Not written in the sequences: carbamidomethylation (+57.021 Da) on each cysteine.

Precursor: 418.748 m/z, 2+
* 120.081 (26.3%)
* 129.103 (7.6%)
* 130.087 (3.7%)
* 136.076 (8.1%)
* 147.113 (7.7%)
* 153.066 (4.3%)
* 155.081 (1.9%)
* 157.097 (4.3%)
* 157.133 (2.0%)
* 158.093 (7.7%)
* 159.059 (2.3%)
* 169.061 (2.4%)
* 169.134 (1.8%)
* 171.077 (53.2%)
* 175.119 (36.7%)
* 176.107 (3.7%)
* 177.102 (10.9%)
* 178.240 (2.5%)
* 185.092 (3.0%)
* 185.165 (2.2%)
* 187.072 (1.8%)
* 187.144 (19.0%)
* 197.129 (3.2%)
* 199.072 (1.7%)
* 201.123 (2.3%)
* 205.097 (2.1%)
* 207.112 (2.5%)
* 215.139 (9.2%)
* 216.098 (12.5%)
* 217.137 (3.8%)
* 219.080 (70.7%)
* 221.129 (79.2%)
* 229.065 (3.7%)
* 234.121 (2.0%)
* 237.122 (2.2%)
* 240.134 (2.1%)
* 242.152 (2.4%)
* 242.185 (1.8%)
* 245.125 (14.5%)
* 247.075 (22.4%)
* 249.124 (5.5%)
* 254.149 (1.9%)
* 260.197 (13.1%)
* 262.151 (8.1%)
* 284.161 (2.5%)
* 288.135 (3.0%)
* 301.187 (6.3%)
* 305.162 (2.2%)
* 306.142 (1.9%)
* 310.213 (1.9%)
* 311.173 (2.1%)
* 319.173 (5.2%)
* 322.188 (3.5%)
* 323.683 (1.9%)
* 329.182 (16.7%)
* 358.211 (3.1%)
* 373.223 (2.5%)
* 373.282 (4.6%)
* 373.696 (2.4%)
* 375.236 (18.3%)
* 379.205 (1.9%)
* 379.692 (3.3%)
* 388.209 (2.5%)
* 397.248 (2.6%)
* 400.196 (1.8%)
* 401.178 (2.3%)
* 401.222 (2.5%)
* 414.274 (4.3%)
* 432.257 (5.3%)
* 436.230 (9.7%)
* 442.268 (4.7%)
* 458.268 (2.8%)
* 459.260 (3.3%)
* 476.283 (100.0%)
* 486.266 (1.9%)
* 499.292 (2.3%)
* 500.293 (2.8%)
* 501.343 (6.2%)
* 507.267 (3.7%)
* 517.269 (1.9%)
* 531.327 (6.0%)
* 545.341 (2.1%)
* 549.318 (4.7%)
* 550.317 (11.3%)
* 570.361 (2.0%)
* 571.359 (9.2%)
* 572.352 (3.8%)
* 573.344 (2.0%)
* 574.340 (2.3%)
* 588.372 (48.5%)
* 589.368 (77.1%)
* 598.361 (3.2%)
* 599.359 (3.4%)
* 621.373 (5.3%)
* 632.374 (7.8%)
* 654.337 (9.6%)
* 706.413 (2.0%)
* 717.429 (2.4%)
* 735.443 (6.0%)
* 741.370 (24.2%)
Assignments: 147.113 is y(1), 260.197 is y(2), 373.282 is y(3), 501.343 is y(5), 588.372 is y(6), 735.443 is y(7), 249.124 is b(2), 129.103 is y(1)-H2O, 130.087 is y(1)-NH3, 242.185 is y(2)-H2O, 570.361 is y(6)-H2O, 717.429 is y(7)-H2O, 221.129 is a(2), 216.098 is int(SGA), 242.152 is int(GAL), 329.182 is int(SGAL), 120.081 is imm. F
Proposed peptide: TFSGALLK (very strong)
Formula: C39H65N9O11 | Calculated mass: 835.4804 Da | Bond coverage: 6 of 7

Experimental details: In terms of species, the sample is from Moorella thermoacetica ATCC 39073. Sample details: strain: ATCC 39073. Digestion of the proteins employed trypsin. Acquisition details: instrument Orbitrap Fusion Lumos, fragmentation HCD.